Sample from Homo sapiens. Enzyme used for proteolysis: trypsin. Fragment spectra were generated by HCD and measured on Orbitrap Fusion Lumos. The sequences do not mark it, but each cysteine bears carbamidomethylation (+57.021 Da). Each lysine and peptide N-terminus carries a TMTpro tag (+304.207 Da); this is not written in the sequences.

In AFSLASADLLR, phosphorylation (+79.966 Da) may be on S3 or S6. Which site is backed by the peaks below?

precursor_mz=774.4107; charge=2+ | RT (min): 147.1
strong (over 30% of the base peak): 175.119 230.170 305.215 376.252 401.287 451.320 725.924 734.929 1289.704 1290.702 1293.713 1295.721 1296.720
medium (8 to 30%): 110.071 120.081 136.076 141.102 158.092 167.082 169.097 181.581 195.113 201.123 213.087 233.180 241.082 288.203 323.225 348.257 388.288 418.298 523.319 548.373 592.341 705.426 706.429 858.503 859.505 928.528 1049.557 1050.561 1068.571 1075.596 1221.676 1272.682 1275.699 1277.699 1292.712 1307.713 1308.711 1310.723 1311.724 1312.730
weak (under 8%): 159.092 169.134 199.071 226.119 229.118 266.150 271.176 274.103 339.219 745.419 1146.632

The site is S3, that is, AFS[Phospho]LASADLLR. The fragment evidence, y7 at 745.419 and y8 at 858.503, agrees with S3 but not with S6.

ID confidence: secure, 99%
Marked peaks: 175.119 y1, 288.203 y2, 401.287 y3, 745.419 y7, 858.503 y8, 376.252 b1, 523.319 b2, 158.092 y1-NH3, 271.176 y2-NH3, 592.341 b3-H3PO4, 705.426 b4-H3PO4, 1049.557 b8-H3PO4, 348.257 a1, 274.103 int. SAD, 120.081 immonium F, 305.215 cleaved tag